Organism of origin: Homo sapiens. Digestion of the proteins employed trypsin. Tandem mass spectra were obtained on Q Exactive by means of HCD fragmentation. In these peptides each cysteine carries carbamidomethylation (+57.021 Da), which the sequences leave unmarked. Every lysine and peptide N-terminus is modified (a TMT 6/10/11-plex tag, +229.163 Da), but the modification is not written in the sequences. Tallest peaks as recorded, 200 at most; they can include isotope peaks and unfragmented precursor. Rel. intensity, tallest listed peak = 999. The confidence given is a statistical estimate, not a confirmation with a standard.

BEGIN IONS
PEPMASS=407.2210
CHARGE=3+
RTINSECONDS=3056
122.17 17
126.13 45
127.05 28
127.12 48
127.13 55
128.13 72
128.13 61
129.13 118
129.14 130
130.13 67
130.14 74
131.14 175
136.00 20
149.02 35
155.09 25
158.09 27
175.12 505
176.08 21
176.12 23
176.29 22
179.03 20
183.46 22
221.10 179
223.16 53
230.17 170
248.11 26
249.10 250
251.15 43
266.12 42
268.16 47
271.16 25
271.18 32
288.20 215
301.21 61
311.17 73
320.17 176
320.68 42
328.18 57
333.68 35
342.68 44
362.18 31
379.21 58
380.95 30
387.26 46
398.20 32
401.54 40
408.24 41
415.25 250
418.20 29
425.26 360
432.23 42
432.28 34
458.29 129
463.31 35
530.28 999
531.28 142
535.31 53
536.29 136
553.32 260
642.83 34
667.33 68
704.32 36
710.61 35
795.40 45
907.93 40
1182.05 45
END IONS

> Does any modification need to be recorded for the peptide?
No modifications to list.

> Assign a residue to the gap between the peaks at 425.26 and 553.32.
The residue matching the gap of 128.06 is glutamine (Q), residue mass 128.06.

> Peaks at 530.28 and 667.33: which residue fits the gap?
Observed 137.05, residue mass 137.06, matched to histidine (H).

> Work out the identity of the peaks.
175.12 -> y1 +R, 288.20 -> y2 +I, 425.26 -> y3 +H, 553.32 -> y4 +Q, 301.21 -> b1 +A, 415.25 -> b2 +N, 530.28 -> b3 +D, 667.33 -> b4 +H, 795.40 -> b5 +Q, 398.20 -> b5^2, 158.09 -> y1-NH3, 271.18 -> y2-NH3, 535.31 -> y4-H2O, 536.29 -> y4-NH3, 387.26 -> a2, 401.54 -> parent-NH3^3, 223.16 -> HI-CO internal, 251.15 -> HI internal, 266.12 -> HQ internal, 379.21 -> QHI internal, 230.17 -> whole tag, 126.13 -> reporter ion, 127.12 -> reporter ion, 127.13 -> reporter ion, 128.13 -> reporter ion, 128.13 -> reporter ion, 129.13 -> reporter ion, 129.14 -> reporter ion, 130.13 -> reporter ion, 130.14 -> reporter ion, 131.14 -> reporter ion, 176.12 -> y1 M+1, 531.28 -> b3 M+1

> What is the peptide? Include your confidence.
#1 ANDHQHIR	almost certain

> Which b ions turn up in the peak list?
b1, b2, b3, b4 and b5.